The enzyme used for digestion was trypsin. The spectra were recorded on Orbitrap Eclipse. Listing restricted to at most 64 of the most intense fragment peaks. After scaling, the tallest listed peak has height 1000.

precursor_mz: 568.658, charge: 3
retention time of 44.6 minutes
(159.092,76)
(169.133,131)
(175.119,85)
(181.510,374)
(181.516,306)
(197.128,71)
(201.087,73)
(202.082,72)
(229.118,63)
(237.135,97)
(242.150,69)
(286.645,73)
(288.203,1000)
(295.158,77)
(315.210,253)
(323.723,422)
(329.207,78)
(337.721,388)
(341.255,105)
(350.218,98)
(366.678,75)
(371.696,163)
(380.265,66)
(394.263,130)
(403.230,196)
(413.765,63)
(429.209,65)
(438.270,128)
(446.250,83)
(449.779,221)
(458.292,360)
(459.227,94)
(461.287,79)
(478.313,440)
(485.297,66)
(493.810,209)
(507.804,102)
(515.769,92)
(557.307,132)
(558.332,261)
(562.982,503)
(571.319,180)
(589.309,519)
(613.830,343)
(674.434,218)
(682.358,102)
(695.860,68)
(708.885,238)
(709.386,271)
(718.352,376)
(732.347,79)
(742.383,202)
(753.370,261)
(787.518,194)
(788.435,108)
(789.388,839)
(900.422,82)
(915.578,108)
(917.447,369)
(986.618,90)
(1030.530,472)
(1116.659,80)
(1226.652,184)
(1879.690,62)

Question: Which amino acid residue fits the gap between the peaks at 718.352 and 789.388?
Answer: The match is alanine (A): gap 71.036, residue mass 71.037.

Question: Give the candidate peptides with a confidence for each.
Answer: KIVHPVLQAEWDLR
Assignment confidence: almost certain, 99%

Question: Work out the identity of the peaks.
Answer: 288.203 is y2, 789.388 is y6, 589.309 is y4, 562.982 is prec-NH3³⁺, 1030.530 is y8, 478.313 is b4, 337.721 is b6²⁺, 718.352 is y5, 917.447 is y7, 458.292 is b8²⁺, 613.830 is y10²⁺, 709.386 is b12²⁺+i, 558.332 is b10²⁺, 708.885 is b12²⁺, 449.779 is b8-NH3²⁺, 674.434 is b6, 493.810 is b9²⁺, 403.230 is y3, 787.518 is b7, 1226.652 is y10, 169.133 is int PV-CO, 394.263 is b7²⁺, 438.270 is int PVLQ, 915.578 is b8, 788.435 is y13²⁺, 341.255 is b3, 682.358 is y11²⁺, 350.218 is int IVH, 237.135 is int VH, 459.227 is y7²⁺, 515.769 is y8²⁺, 986.618 is b9, 175.119 is y1, 900.422 is y7-NH3, 461.287 is b4-NH3, 329.207 is b6-NH3²⁺, 295.158 is y4²⁺, 159.092 is immonium W, 286.645 is y4-NH3²⁺, 201.087 is int AE, 197.128 is int PV, 242.150 is int LQ, 485.297 is b9-NH3²⁺, 229.118 is int DL

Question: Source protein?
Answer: NADH dehydrogenase [ubiquinone] 1 alpha subcomplex subunit 13 (CHLRE_16g664600v5, Q6UP32), residues 83 to 96.